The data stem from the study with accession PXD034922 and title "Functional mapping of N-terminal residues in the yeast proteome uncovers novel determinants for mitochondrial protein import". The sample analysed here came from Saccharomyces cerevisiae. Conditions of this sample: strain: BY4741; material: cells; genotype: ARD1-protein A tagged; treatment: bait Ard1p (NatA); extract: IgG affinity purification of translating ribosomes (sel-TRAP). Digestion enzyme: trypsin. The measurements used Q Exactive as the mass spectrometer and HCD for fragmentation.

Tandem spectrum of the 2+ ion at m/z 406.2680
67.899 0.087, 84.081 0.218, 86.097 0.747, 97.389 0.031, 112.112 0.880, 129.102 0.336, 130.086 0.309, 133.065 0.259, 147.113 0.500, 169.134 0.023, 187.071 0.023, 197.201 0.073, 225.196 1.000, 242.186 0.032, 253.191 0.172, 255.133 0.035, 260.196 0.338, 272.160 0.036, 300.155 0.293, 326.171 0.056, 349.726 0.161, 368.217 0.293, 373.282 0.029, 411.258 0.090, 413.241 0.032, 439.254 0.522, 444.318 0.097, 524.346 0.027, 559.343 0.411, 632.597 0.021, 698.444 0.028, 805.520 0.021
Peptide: no peptide assigned
Measured neutral mass: 810.521 Da